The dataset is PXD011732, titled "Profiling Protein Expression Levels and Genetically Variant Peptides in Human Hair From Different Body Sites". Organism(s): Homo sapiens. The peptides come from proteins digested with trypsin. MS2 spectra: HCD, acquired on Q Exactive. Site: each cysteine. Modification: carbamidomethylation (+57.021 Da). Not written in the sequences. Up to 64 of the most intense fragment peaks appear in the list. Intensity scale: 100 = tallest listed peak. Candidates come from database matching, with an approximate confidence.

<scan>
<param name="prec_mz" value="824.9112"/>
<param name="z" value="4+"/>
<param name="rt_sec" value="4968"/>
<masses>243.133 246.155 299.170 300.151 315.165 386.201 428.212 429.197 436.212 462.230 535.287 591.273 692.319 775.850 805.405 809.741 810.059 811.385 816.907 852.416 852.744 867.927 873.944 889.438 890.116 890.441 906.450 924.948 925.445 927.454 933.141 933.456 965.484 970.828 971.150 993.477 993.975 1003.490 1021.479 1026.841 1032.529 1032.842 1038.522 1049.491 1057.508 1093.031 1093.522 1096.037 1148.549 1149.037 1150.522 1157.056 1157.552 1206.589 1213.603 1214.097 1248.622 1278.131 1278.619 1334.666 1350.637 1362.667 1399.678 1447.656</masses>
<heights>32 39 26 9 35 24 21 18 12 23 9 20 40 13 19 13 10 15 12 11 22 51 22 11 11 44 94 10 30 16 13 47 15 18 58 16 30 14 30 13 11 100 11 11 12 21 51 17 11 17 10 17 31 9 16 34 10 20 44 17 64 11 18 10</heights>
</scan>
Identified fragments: 243.133 = internal LE, 246.155 = y2, 299.170 = internal NAL, 315.165 = b3, 386.201 = b4, 428.212 = internal NALE, 462.230 = y4, 591.273 = y5, 692.319 = y6, 805.405 = y7, 809.741 = y21+++, 811.385 = y14++, 852.744 = y22+++, 867.927 = y15++, 889.438 = y8-NH3, 890.441 = y23+++, 906.450 = y8, 925.445 = y16++, 933.456 = y24+++, 965.484 = b17-NH3++, 971.150 = y25+++, 993.975 = y17++, 1021.479 = y9, 1032.842 = y27+++, 1049.491 = y18-NH3++, 1093.522 = y19++, 1148.549 = y20-H2O++, 1149.037 = y20-NH3++, 1150.522 = y10, 1157.552 = y20++, 1214.097 = y21++, 1278.619 = y22++, 1350.637 = y12, 1399.678 = y24++, 1447.656 = y13-H2O
Putative peptide: TVNALEIELQAQHN[+0.9840]LRDSLEN[+0.9840]TLTESEAR
Confidence: 0.45
Close rivals: TVNALEIELQ[+0.9840]AQHNLRDSLEN[+0.9840]TLTESEAR - 0.30; TVNALEIELQAQ[+0.9840]HNLRDSLEN[+0.9840]TLTESEAR - 0.10; TVNALEIELQAQHNLRDSLEN[+0.9840]TLTESEAR with an M+1 precursor - 0.10
Precursor neutral mass: 3295.616 Da